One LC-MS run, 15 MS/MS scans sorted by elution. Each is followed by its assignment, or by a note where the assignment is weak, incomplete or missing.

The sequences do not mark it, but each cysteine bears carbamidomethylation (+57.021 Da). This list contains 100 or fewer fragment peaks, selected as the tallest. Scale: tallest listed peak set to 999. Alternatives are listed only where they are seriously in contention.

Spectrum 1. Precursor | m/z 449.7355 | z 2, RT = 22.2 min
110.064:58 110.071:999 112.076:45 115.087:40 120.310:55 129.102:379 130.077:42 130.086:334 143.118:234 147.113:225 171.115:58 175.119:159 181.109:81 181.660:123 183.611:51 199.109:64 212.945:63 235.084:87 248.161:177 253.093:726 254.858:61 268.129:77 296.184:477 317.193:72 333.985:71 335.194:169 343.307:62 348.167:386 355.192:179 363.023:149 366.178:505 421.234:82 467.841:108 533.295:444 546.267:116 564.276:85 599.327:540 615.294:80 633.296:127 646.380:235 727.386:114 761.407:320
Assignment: HDLPTSTK (confident, 99%)
Modified residues: none
Intensity explained: 64%
Backbone bonds with an ion: 6 of 7
Precursor neutral mass: 897.456 Da
Explained peaks: {"110.071": "Imm-H", "129.102": "y1-H2O", "130.086": "y1-NH3", "147.113": "y1", "171.115": "internal PT-CO", "199.109": "internal PT", "235.084": "b2-H2O", "248.161": "y2", "253.093": "b2", "335.194": "y3", "348.167": "b3-H2O", "366.178": "b3", "533.295": "y5", "546.267": "b5-H2O", "564.276": "b5", "633.296": "b6-H2O", "646.380": "y6", "761.407": "y7"}

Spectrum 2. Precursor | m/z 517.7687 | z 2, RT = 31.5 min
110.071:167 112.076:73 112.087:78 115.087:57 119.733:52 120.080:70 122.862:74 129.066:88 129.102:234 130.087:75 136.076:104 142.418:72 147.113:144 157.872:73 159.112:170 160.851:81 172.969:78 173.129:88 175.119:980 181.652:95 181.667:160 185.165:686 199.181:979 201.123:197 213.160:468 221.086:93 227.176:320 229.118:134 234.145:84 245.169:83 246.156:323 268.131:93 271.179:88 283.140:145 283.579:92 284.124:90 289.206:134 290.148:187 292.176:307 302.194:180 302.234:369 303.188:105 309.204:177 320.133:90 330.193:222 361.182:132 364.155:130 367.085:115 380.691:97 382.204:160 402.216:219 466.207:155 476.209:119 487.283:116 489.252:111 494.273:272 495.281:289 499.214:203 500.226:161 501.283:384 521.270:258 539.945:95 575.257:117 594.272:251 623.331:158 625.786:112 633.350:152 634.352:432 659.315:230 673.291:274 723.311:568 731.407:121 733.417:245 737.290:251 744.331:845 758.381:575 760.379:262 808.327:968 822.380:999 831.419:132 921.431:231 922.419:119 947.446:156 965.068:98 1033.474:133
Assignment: LVVEQM(+15.99)SGR (confident, 99%)
Modified residues: oxidation on M6
Intensity explained: 26%
Backbone bonds with an ion: 5 of 8
Precursor neutral mass: 1033.523 Da
Explained peaks: {"112.087": "Imm-R-NH3", "175.119": "y1", "185.165": "a2", "213.160": "b2", "466.207": "y4", "594.272": "y5", "659.315": "y6-CH4SO", "723.311": "y6", "758.381": "y7-CH4SO", "822.380": "y7"}
Probable co-eluting peptide: LLANM(+15.99)DDAR (2+), giving b2 227.176, y2 246.156, y3 361.182, y4 476.209, y6 737.290, y7 808.327

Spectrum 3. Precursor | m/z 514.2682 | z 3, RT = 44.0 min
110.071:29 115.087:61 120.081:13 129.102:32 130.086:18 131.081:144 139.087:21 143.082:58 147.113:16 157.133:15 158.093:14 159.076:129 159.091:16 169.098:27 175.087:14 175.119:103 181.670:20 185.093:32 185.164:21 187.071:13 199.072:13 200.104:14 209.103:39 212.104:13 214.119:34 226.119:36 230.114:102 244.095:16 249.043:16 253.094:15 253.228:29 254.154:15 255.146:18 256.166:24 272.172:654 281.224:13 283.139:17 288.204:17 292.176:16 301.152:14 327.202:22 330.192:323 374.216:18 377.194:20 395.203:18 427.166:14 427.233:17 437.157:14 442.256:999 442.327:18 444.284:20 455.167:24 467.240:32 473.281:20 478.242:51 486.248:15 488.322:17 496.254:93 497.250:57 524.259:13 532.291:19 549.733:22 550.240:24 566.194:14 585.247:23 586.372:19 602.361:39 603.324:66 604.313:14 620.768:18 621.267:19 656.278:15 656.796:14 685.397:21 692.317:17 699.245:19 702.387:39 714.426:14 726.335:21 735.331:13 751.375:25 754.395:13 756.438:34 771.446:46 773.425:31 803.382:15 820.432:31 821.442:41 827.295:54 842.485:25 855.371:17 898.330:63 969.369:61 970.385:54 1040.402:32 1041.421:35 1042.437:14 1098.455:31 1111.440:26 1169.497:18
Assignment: HASVTPQAM(+15.99)NTVLR (probable, 90%)
Modified residues: oxidation on M9
Intensity explained: 11%
Backbone bonds with an ion: 8 of 13
Precursor neutral mass: 1539.783 Da
Explained peaks: {"110.071": "Imm-H", "158.093": "y1-NH3", "175.119": "y1", "209.103": "b2", "288.204": "y2", "377.194": "b4-H2O", "395.203": "b4", "478.242": "b5-H2O", "488.322": "y4", "496.254": "b5", "602.361": "y5", "685.397": "y6-CH4SO", "756.438": "y7-CH4SO", "820.432": "y7"}

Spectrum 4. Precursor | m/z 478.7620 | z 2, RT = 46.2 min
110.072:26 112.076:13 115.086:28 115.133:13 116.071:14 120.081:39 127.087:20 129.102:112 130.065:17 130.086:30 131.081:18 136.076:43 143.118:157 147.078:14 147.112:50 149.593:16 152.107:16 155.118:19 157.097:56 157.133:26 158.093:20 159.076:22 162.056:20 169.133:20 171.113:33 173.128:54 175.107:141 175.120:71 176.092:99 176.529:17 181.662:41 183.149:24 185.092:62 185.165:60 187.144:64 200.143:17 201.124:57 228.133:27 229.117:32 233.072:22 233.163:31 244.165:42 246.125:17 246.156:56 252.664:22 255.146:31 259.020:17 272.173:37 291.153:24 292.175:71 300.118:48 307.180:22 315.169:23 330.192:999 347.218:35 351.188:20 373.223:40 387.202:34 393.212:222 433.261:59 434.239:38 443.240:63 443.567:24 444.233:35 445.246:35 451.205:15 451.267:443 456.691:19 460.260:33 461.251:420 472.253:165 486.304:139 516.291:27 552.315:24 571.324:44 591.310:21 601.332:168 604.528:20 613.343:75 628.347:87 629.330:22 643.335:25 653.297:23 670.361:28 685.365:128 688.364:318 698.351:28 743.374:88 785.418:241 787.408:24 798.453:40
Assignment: SAGLPSATPR (probable, 85%)
Modified residues: none
Intensity explained: 8%
Backbone bonds with an ion: 5 of 9
Precursor neutral mass: 955.509 Da
Explained peaks: {"131.081": "a2", "158.093": "y1-NH3", "159.076": "b2", "175.120": "y1", "255.146": "y2-NH3", "272.173": "y2", "373.223": "y3", "628.347": "y6", "685.365": "b8", "798.453": "y8"}

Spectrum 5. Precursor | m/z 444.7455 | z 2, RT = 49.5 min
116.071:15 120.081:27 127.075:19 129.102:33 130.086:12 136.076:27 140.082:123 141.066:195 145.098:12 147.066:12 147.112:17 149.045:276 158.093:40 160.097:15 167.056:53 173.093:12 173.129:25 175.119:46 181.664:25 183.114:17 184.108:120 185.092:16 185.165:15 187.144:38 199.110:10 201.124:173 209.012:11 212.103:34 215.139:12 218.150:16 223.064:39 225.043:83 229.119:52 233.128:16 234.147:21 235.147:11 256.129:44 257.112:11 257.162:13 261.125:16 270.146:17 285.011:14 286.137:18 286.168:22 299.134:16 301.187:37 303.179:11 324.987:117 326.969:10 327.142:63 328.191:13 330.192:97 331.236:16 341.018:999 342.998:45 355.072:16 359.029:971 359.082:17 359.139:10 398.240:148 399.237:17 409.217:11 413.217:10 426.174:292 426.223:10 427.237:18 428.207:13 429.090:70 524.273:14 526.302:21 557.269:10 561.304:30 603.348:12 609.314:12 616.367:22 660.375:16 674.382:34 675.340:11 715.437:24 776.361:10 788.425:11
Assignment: DLVYPPGK (probable, 90%)
Modified residues: none
Intensity explained: 11%
Backbone bonds with an ion: 5 of 7
Precursor neutral mass: 887.476 Da
Explained peaks: {"129.102": "y1-H2O", "130.086": "y1-NH3", "136.076": "Imm-Y", "147.112": "y1", "201.124": "a2", "229.119": "b2", "301.187": "y3", "328.191": "b3", "398.240": "y4", "561.304": "y5", "660.375": "y6"}

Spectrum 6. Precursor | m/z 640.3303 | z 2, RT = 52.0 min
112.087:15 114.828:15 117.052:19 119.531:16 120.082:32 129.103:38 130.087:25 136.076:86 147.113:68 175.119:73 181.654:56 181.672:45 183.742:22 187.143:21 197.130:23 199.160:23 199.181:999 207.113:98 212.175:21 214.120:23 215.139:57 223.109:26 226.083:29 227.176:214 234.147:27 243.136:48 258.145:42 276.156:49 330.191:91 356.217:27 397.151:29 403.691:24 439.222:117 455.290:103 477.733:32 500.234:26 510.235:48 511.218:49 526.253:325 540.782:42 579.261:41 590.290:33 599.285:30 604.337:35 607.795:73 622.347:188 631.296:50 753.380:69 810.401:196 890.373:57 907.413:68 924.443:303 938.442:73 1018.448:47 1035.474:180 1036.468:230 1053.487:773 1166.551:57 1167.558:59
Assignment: LIENGNISYEK (confident, 99%)
Modified residues: none
Intensity explained: 69%
Backbone bonds with an ion: 8 of 10
Precursor neutral mass: 1278.646 Da
Explained peaks: {"129.103": "y1-H2O", "130.087": "y1-NH3", "136.076": "Imm-Y", "147.113": "y1", "199.181": "a2", "215.139": "internal IE-CO", "227.176": "b2", "243.136": "internal IE", "258.145": "y2-H2O", "276.156": "y2", "356.217": "b3", "439.222": "y3", "526.253": "y4", "753.380": "y6", "810.401": "y7", "907.413": "y8-NH3", "924.443": "y8", "1035.474": "y9-H2O", "1036.468": "y9-NH3", "1053.487": "y9"}

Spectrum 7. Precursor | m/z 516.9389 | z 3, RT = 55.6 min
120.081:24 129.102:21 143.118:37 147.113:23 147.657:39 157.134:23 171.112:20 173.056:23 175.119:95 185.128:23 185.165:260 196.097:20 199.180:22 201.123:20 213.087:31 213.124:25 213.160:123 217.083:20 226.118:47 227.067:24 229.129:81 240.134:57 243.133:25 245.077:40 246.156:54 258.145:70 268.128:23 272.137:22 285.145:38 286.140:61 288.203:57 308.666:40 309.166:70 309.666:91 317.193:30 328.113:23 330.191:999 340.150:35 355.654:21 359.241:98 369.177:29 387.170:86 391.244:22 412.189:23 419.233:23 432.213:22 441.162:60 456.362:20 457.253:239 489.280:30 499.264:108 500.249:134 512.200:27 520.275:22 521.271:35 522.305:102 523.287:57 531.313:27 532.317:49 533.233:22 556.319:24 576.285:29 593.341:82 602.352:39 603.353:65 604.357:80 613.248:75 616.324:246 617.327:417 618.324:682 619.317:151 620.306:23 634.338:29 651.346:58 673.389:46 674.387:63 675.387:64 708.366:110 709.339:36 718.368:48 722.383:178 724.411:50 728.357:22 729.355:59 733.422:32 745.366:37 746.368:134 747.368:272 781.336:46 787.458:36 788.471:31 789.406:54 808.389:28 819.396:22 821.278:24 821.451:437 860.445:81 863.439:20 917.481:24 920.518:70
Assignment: LVPTSPDDPAVPANR (probable, 90%)
Modified residues: none
Intensity explained: 12%
Backbone bonds with an ion: 7 of 14
Precursor neutral mass: 1547.795 Da
Explained peaks: {"175.119": "y1", "185.165": "a2", "213.160": "b2", "229.129": "y4 2+", "272.137": "y2-NH3", "457.253": "y4", "556.319": "y5", "620.306": "y12 2+", "718.368": "y14 2+", "724.411": "y7"}
Probable co-eluting peptide: IVVAQYNVK (2+), giving y1 147.113, y4 523.287, y5 651.346, b6 674.387, y6 722.383, y7 821.451, y8 920.518

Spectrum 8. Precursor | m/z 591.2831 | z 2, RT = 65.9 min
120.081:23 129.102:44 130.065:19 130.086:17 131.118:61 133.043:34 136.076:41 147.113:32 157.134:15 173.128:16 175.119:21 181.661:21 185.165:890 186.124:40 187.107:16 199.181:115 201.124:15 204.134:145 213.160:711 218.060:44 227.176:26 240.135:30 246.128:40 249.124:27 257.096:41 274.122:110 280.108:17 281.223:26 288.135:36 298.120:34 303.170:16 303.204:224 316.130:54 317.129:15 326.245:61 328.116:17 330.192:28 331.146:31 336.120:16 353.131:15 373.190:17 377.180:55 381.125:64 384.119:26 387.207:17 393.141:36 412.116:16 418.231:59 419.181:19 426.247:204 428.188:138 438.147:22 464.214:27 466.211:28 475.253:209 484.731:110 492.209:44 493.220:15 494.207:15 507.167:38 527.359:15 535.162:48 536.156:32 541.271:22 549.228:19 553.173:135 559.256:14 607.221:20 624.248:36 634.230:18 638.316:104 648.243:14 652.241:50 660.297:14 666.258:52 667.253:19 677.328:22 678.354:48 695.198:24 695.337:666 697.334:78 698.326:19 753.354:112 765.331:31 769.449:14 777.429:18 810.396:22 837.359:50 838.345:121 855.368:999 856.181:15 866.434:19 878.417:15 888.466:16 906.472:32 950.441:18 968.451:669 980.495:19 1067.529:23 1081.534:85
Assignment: EWLPDDPPGR (probable, 90%)
Modified residues: none
Intensity explained: 7%
Backbone bonds with an ion: 5 of 9
Precursor neutral mass: 1180.552 Da
Explained peaks: {"175.119": "y1", "288.135": "a2", "298.120": "b2-H2O", "316.130": "b2", "377.180": "y7 2+", "426.247": "y4", "541.271": "y5", "753.354": "y7", "866.434": "y8"}
Probable co-eluting peptide: VLICGYGDVGK (2+), giving y1 147.113, y2 204.134, b2 213.160, y3 303.204, b3 326.245, y4 418.231, y5 475.253, y6 638.316, y7 695.337, y8 855.368, y9 968.451, y10 1081.534

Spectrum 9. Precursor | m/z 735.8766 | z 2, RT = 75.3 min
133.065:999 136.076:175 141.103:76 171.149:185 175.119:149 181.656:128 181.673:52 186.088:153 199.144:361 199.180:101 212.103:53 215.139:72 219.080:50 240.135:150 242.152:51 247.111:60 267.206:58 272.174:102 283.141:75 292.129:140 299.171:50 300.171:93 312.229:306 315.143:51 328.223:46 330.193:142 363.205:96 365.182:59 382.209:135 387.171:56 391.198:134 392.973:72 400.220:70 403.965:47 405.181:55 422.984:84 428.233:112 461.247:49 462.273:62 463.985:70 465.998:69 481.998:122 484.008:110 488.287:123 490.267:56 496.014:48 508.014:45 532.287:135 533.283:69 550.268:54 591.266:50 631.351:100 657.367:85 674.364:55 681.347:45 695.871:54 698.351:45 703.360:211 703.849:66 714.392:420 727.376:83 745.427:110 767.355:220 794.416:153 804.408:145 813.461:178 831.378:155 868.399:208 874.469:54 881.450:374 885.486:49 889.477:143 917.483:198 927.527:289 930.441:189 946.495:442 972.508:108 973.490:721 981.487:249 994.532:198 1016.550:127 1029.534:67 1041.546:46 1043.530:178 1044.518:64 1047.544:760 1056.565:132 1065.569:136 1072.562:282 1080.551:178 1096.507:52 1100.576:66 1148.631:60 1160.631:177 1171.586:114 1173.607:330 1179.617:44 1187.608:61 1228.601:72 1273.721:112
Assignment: AGYVVLTPNM(+15.99)YAR (probable, 90%); or ASVM(+15.99)ALSYVAQSAR at M+1 (unlikely, 5%)
Modified residues: oxidation on M10
Intensity explained: 15%
Backbone bonds with an ion: 6 of 12
Precursor neutral mass: 1469.739 Da
Explained peaks (top candidate): {"136.076": "Imm-Y", "175.119": "y1", "292.129": "b3", "363.205": "a4", "391.198": "b4", "462.273": "a5", "490.267": "b5", "767.355": "y6", "868.399": "y7", "917.483": "y8-CH4SO", "981.487": "y8", "1016.550": "y9-CH4SO", "1044.518": "b10-H2O", "1080.551": "y9", "1179.617": "y10"}
Probable co-eluting peptide: VVLITGGSSGIGAAAAK (2+), giving b2 199.144, b3 312.229, y6 488.287, y9 745.427, y11 889.477, y12 946.495, y13 1047.544, y14 1160.631, y15 1273.721

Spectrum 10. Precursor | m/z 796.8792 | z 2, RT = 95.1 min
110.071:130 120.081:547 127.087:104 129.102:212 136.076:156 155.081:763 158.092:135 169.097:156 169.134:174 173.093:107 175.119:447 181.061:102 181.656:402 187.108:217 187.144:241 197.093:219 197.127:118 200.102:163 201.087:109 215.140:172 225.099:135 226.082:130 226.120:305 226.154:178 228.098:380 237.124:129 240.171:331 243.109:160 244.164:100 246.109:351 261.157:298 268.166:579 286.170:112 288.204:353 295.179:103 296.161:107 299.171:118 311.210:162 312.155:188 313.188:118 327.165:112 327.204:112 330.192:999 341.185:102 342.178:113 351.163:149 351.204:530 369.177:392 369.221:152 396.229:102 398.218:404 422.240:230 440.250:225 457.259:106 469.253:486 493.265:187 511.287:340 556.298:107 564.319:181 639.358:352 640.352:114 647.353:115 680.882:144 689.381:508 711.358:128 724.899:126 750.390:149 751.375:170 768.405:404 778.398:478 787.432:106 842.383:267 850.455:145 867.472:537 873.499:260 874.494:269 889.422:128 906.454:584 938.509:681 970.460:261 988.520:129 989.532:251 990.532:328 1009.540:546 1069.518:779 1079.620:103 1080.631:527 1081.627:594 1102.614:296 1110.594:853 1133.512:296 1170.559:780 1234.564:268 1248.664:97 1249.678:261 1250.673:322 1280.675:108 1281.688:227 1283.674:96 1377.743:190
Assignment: SGTLTYQMM(+15.99)FELR (probable, 85%); or SGTLTYQM(+15.99)MFELR (unlikely, 5%)
Modified residues: oxidation on M9
Intensity explained: 25%
Backbone bonds with an ion: 9 of 12
Precursor neutral mass: 1591.744 Da
Explained peaks (top candidate): {"120.081": "Imm-F", "136.076": "Imm-Y", "158.092": "y1-NH3", "175.119": "y1", "228.098": "b3-H2O", "246.109": "b3", "288.204": "y2", "341.185": "b4-H2O", "564.319": "y4", "647.353": "y5-CH4SO", "711.358": "y5", "751.375": "b7", "778.398": "y6-CH4SO", "842.383": "y6", "906.454": "y7-CH4SO", "970.460": "y7", "1069.518": "y8-CH4SO", "1133.512": "y8", "1170.559": "y9-CH4SO", "1234.564": "y9"}

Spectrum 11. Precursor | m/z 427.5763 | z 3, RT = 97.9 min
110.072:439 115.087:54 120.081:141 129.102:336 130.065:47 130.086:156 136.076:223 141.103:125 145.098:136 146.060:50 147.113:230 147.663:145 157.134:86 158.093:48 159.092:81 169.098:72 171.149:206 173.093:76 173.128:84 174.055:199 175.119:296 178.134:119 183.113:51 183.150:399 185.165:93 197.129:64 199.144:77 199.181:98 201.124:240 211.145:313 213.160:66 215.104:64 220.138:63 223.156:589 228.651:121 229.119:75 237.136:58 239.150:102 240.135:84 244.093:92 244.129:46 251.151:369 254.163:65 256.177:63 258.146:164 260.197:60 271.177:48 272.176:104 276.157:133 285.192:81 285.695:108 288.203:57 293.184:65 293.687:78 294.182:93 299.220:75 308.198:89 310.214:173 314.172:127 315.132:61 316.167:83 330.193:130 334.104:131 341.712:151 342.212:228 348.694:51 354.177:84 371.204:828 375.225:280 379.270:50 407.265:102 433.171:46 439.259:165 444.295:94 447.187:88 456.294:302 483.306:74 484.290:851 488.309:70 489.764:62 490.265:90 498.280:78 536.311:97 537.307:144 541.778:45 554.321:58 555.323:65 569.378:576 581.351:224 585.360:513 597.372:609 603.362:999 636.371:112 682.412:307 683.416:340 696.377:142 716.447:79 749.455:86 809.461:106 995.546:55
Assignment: TAIWIDHGVIR (probable, 90%)
Modified residues: none
Intensity explained: 12%
Backbone bonds with an ion: 8 of 10
Precursor neutral mass: 1279.707 Da
Explained peaks: {"110.072": "Imm-H", "145.098": "a2", "158.093": "y1-NH3", "159.092": "Imm-W", "173.093": "b2", "175.119": "y1", "271.177": "y2-NH3", "288.203": "y2", "348.694": "y6 2+", "444.295": "y4", "489.764": "y8-NH3 2+", "498.280": "y8 2+", "581.351": "y5", "696.377": "y6", "809.461": "y7", "995.546": "y8"}
Probable co-eluting peptide: VRDLLPPIVEK (3+), giving y1 147.113, b2 256.177, y2 276.157, b3 371.204, y3 375.225, b4 484.290, y4 488.309, y5 585.360, b5 597.372, y6 682.412

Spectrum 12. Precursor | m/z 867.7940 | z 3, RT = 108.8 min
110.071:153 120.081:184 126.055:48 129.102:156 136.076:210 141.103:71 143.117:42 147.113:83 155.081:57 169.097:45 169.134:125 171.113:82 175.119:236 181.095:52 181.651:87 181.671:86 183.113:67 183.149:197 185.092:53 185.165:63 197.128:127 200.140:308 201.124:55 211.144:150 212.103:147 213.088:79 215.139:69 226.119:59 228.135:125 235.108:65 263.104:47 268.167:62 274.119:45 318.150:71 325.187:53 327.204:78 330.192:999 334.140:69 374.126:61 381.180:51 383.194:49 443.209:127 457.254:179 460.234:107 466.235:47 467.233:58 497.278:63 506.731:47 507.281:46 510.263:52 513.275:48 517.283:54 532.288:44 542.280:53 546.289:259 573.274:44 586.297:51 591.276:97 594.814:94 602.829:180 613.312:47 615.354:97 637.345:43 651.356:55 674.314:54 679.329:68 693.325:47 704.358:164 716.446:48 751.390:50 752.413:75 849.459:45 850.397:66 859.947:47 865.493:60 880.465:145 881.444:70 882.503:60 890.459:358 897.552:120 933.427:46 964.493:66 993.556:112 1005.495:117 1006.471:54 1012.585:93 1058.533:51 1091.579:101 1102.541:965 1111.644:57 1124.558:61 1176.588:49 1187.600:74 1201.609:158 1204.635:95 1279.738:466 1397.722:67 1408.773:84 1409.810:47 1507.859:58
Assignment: IPLYQIHQPNPVVPDSVIMPGMR (confident, 99%)
Modified residues: none
Intensity explained: 35%
Backbone bonds with an ion: 14 of 22
Precursor neutral mass: 2600.360 Da
Explained peaks: {"110.071": "Imm-H", "136.076": "Imm-Y", "175.119": "y1", "183.149": "a2", "211.144": "b2", "443.209": "y4-NH3", "460.234": "y4", "497.278": "b8 2+", "591.276": "y5", "602.829": "b10 2+", "615.354": "b5", "651.356": "b11 2+", "704.358": "y6", "752.413": "internal PLYQIH", "859.947": "y16-H2O 2+", "865.493": "b7", "890.459": "y8", "993.556": "b8", "1005.495": "y9", "1102.541": "y10", "1201.609": "y11", "1204.635": "b10", "1397.722": "y13"}

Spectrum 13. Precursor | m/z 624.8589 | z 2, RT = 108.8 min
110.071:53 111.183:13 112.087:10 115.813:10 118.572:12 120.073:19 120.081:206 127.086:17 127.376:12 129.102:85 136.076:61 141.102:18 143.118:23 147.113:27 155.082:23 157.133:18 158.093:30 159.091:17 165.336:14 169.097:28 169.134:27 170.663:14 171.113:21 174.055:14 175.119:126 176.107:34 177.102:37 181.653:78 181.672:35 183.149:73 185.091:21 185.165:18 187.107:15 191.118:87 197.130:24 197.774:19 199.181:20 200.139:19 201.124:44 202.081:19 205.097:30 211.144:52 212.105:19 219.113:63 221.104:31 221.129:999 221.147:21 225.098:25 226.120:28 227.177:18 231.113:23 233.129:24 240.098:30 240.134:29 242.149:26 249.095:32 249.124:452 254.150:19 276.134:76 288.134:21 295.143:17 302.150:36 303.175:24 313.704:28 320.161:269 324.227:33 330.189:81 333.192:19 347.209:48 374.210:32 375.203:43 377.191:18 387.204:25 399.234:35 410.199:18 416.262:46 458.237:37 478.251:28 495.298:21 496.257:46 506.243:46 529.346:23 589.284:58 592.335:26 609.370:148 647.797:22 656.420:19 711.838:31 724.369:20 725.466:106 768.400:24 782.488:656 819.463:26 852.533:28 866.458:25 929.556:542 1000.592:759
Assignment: TFAFGVPLLQR (confident, 99%)
Modified residues: none
Intensity explained: 75%
Backbone bonds with an ion: 9 of 10
Precursor neutral mass: 1247.703 Da
Explained peaks: {"112.087": "Imm-R-NH3", "120.081": "Imm-F", "158.093": "y1-NH3", "169.134": "internal VP-CO", "175.119": "y1", "177.102": "internal FG-CO", "183.149": "internal PL-CO", "191.118": "internal FA-CO", "197.130": "internal VP", "199.181": "internal LL-CO", "205.097": "internal FG", "211.144": "internal PL", "219.113": "internal FA", "221.129": "a2", "227.177": "internal LL", "231.113": "b2-H2O", "242.149": "internal LQ", "249.124": "b2", "254.150": "internal GVP", "276.134": "internal AFG", "302.150": "b3-H2O", "303.175": "y2", "313.704": "y5 2+", "320.161": "b3", "324.227": "internal PLL", "375.203": "internal AFGV", "399.234": "y3-NH3", "416.262": "y3", "506.243": "b5-H2O", "529.346": "y4", "609.370": "y5-NH3", "725.466": "y6", "782.488": "y7", "929.556": "y8", "1000.592": "y9"}

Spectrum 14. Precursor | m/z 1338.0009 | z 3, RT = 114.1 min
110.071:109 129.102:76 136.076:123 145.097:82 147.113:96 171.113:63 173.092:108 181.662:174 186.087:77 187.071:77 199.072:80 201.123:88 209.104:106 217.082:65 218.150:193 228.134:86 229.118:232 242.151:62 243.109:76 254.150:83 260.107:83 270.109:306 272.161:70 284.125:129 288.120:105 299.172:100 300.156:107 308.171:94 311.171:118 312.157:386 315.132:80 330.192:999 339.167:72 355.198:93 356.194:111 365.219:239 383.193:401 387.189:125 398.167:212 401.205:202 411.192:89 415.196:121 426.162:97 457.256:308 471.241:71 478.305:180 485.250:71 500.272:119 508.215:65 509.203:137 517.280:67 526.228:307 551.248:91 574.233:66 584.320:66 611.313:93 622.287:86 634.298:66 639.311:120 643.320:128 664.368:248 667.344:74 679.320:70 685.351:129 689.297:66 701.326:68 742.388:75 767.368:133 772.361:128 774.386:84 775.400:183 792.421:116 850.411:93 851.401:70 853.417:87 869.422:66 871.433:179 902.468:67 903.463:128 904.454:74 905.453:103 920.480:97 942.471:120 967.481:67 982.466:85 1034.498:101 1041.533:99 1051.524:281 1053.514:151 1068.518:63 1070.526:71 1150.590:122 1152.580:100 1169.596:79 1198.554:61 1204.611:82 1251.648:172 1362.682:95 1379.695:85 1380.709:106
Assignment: LDTAVQGIEGTYIHAVYYPGENQIQTVMQQGELFAK (probable, 90%)
Modified residues: none
Intensity explained: 53%
Backbone bonds with an ion: 15 of 35
Precursor neutral mass: 4010.981 Da
Explained peaks: {"110.071": "Imm-H", "129.102": "y1-H2O", "136.076": "Imm-Y", "147.113": "y1", "201.123": "a2", "218.150": "y2", "229.118": "b2", "254.150": "internal TAV-H2O", "270.109": "internal DTA-H2O", "272.161": "internal TAV", "284.125": "internal PGE", "288.120": "internal DTA", "299.172": "internal AVQ", "300.156": "internal GIE", "308.171": "internal HAV", "312.157": "b3-H2O", "315.132": "internal QGE", "356.194": "internal NQI", "365.219": "y3", "383.193": "b4-H2O", "387.189": "internal DTAV", "398.167": "internal PGEN", "401.205": "b4", "478.305": "y4", "485.250": "internal YIHA", "500.272": "b5", "526.228": "internal PGENQ", "611.313": "b6-NH3", "639.311": "internal PGENQI", "664.368": "y6", "667.344": "b7-H2O", "685.351": "b7", "775.400": "y7-NH3", "792.421": "y7", "902.468": "y8-H2O", "903.463": "y8-NH3", "920.480": "y8", "967.481": "b10-NH3", "1034.498": "y9-NH3", "1051.524": "y9", "1068.518": "b11-NH3", "1150.590": "y10", "1251.648": "y11", "1362.682": "y12-NH3", "1379.695": "y12", "1380.709": "y12 iso1"}

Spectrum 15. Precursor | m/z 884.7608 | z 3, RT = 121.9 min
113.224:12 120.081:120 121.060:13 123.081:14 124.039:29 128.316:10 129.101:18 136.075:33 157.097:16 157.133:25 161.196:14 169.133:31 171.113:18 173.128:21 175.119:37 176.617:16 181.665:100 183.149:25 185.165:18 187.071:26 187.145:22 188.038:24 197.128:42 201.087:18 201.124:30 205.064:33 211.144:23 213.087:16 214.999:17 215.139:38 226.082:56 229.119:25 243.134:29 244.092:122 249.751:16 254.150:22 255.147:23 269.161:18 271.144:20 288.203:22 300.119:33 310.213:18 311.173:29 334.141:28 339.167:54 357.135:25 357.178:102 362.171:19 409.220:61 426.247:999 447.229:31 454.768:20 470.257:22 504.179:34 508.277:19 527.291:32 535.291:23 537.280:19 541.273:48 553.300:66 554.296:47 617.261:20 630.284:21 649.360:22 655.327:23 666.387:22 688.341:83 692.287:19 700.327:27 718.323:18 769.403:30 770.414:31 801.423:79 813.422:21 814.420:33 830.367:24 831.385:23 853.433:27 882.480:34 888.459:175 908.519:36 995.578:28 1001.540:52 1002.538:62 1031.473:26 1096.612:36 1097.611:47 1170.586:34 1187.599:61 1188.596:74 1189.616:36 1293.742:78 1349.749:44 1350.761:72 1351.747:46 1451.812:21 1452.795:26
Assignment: ENLLTIM(+15.99)GPSDMFGELSIFDPGPR (likely, 80%); or ENLLTIMGPSDM(+15.99)FGELSIFDPGPR (unlikely, 10%)
Precursor neutral mass: 2651.261 Da
Explained peaks (top candidate): {"120.081": "Imm-F", "173.128": "internal LS-CO", "175.119": "y1", "187.071": "internal GE", "187.145": "internal LT-CO", "197.128": "internal LT-H2O", "201.124": "internal LS", "205.064": "internal M(+15.99)G", "213.087": "internal DP", "215.139": "internal LT", "226.082": "b2-H2O", "243.134": "internal EL", "244.092": "b2", "255.147": "y2-NH3", "271.144": "y5 2+", "300.119": "internal PSD", "334.141": "internal FGE", "339.167": "b3-H2O", "357.178": "b3", "409.220": "y4-NH3", "426.247": "y4", "470.257": "b4", "541.273": "y5", "553.300": "b5-H2O", "666.387": "b6-H2O", "688.341": "y6", "801.423": "y7", "813.422": "b7-H2O", "888.459": "b8", "1001.540": "y9", "1002.538": "y9 iso1", "1170.586": "y11-NH3", "1187.599": "y11", "1188.596": "y11 iso1"}

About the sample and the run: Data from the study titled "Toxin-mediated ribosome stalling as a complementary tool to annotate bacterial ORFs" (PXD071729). The sample comes from Mycobacterium tuberculosis H37Rv. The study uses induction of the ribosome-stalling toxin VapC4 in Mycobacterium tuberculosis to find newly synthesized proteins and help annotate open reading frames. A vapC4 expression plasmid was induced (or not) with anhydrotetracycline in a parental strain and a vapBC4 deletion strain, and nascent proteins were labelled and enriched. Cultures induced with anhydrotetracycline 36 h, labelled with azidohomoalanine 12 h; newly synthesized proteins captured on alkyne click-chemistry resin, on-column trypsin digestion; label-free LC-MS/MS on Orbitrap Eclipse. Cleavage enzyme: trypsin. Acquisition instrument: Orbitrap Eclipse.